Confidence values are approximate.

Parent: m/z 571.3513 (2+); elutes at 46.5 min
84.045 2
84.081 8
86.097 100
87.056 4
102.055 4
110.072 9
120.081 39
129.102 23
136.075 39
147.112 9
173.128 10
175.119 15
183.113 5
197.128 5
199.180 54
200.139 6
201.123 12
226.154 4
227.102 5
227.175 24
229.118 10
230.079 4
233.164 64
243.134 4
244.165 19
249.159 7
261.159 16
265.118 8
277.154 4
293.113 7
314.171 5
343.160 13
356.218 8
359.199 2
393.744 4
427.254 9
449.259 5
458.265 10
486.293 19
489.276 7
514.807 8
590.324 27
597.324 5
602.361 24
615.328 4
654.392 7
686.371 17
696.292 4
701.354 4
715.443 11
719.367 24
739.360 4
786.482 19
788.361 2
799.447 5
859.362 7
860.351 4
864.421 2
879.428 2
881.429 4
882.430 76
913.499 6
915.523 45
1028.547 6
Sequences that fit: {"LIEALGKLER": 0.99}
Mods: none
Calculated monoisotopic mass: 1140.6867 Da
Matched intensity: 39%
Bond coverage: 6 of 9
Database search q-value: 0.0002
Measured neutral mass: 1140.688 Da
Annotated peaks:
84.045 2 immonium E-H2O
84.081 8 immonium K-NH3
86.097 100 immonium L/I
87.056 4 unassigned
102.055 4 immonium E
110.072 9 unassigned
120.081 39 unassigned
129.102 23 unassigned
136.075 39 unassigned
147.112 9 unassigned
173.128 10 unassigned
175.119 15 y(1)
183.113 5 unassigned
197.128 5 unassigned
199.180 54 a(2)
200.139 6 unassigned
201.123 12 unassigned
226.154 4 unassigned
227.102 5 unassigned
227.175 24 b(2)
229.118 10 unassigned
230.079 4 unassigned
233.164 64 unassigned
243.134 4 unassigned
244.165 19 unassigned
249.159 7 unassigned
261.159 16 unassigned
265.118 8 unassigned
277.154 4 unassigned
293.113 7 unassigned
314.171 5 int. IEA
343.160 13 unassigned
356.218 8 b(3)
359.199 2 unassigned
393.744 4 y(7)++
427.254 9 b(4)
449.259 5 y(8)-H2O++
458.265 10 y(8)++
486.293 19 unassigned
489.276 7 unassigned
514.807 8 y(9)++
590.324 27 unassigned
597.324 5 unassigned
602.361 24 y(5)
615.328 4 unassigned
654.392 7 unassigned
686.371 17 unassigned
696.292 4 unassigned
701.354 4 unassigned
715.443 11 y(6)
719.367 24 unassigned
739.360 4 unassigned
786.482 19 y(7)
788.361 2 unassigned
799.447 5 unassigned
859.362 7 unassigned
860.351 4 unassigned
864.421 2 unassigned
879.428 2 unassigned
881.429 4 unassigned
882.430 76 unassigned
913.499 6 unassigned
915.523 45 y(8)
1028.547 6 unassigned

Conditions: The sample is from Nasonia vitripennis. The digestion used trypsin. MS used: Q Exactive HF.